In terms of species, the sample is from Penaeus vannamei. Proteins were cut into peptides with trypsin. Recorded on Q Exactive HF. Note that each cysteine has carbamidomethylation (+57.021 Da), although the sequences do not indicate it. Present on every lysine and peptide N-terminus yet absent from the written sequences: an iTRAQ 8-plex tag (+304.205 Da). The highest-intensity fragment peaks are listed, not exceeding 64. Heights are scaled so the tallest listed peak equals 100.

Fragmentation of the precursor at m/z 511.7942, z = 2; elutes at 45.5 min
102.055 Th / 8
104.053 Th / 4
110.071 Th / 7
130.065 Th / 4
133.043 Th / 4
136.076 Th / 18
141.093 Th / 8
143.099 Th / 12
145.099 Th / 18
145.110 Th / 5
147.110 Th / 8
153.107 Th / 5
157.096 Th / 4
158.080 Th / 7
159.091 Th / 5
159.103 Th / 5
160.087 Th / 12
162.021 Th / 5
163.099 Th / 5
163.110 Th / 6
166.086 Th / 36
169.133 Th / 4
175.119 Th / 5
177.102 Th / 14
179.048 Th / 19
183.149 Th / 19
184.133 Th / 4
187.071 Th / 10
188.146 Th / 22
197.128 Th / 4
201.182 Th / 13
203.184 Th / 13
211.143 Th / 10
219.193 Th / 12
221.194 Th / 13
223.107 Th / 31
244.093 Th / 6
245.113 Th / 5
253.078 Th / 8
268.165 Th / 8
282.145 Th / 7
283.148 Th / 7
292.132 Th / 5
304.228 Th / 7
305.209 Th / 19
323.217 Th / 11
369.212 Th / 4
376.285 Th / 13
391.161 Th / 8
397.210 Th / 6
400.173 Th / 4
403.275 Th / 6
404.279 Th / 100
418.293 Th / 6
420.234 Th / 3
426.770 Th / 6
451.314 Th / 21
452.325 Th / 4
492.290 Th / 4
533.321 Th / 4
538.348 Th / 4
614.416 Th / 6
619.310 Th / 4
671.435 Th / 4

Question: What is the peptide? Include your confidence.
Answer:
- VPIGEGF: 0.95

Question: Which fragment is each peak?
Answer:
m/z 102.055: E immonium
m/z 166.086: y1
m/z 223.107: y2
m/z 244.093: int(GEG)
m/z 268.165: int(PIG)
m/z 376.285: a1
m/z 391.161: y4-18
m/z 397.210: int(PIGE)
m/z 404.279: b1
m/z 614.416: b3
m/z 619.310: y6
m/z 671.435: b4

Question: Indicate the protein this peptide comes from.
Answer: protein-glutamine gamma-glutamyltransferase (B6CGM1), residues 562 to 568.

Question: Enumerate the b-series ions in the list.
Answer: b1, b3 and b4.